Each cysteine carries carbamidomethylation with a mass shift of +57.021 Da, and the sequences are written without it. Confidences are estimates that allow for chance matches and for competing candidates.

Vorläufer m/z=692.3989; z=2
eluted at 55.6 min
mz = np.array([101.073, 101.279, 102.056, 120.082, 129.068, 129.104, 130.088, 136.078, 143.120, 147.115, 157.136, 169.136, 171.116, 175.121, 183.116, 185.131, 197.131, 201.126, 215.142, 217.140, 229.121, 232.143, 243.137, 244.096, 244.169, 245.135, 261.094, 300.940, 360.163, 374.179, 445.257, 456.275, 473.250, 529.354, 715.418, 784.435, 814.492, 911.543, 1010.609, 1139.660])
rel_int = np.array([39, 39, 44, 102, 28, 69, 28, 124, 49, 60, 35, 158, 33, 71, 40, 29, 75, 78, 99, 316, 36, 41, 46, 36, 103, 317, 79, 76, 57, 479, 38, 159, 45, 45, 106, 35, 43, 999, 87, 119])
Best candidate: IMEVPVGEALIGR
Posterior probability: 99%
Mods: none | Chemical formula: C61H106N16O18S | Precursor error: +17.4 ppm | Matched intensity: 79% | Backbone bonds with an ion: 8 of 12 | Measured neutral mass: 1382.783 Da | Order taken from the database: I1-M2, G7-E8, A9-I11
Peak annotations:
- y1 +R, 175.121
- y2 +G, 232.143
- y5 +ALI, 529.354
- y7 +GE, 715.418
- y8 +V, 814.492
- y9 +P, 911.543
- y9^2, 456.275
- y10 +V, 1010.609
- y11 +E, 1139.660
- b2 +IM, 245.135
- b3 +E, 374.179
- b4 +V, 473.250
- a2, 217.140
- a4, 445.257
- IG-28 internal, 143.120
- AL-28 internal, 157.136
- VP-28 internal, 169.136
- IG internal, 171.116
- AL internal, 185.131
- VP internal, 197.131
- EV-28 internal, 201.126
- EV internal, 229.121
- ME internal, 261.094
- MEV internal, 360.163
- Imm-E, 102.056

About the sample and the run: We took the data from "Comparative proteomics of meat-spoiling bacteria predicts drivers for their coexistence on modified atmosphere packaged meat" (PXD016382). The sample: material: bacterial cells; medium: meat simulation medium; time: exponential growth phase. The proteins had been digested by trypsin. Fragmentation was carried out by HCD, with Q Exactive HF-X as the instrument.